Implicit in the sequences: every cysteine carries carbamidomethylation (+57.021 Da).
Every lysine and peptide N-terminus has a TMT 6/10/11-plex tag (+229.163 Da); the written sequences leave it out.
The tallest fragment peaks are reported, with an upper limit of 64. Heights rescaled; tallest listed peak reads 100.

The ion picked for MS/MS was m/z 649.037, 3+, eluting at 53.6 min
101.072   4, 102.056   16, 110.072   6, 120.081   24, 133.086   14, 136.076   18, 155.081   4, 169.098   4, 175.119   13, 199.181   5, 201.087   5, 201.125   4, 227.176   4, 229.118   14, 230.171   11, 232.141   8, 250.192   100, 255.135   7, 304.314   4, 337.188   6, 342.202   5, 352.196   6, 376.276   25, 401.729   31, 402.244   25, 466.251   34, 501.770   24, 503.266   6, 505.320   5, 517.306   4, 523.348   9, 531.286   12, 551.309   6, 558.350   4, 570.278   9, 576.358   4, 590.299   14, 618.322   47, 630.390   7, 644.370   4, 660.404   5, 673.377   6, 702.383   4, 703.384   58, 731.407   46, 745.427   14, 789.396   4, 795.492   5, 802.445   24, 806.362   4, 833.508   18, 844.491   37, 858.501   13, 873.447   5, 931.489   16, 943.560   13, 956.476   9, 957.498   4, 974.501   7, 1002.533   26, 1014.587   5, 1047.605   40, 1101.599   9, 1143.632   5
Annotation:
y1 175.119
y2 232.141
y4 402.244
y5 531.286
y6 618.322
y7 731.407
y8 844.491
y9 943.560
y10 1014.587
y11 1143.632
b3 503.266
b4 590.299
b5 703.384
b6 802.445
b7 931.489
b8 1002.533
b9 1101.599
int(LVE) 342.202
Imm-E 102.056
cleaved tag 230.171
Suggested sequence: SADSLVEAVLISEGLGR
Estimated probability: 0.90
Close rivals: none close
Modified residues: only the fixed ones
Formula: C81[13C]4H146N21[15N]O29
Calculated monoisotopic mass: 1944.0731 Da
Matched intensity: 43%
Order not shown by the fragments: S1-D3, G14-L15
Apparently also in the isolation window: GIGTDEATIIDIITQR, 3+, precursor 649.04. Ions: y4 517.306, y5 630.390, b5 673.377, y7 858.501, b7 873.447, b8 974.501

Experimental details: Origin (species): Rattus norvegicus. Experimental condition: material: adenohypophysis; multiplexed conditions: negative control and GnRH (gonadorelin) treated. Proteins were digested with trypsin. Spectra from Q Exactive HF, fragmentation method HCD.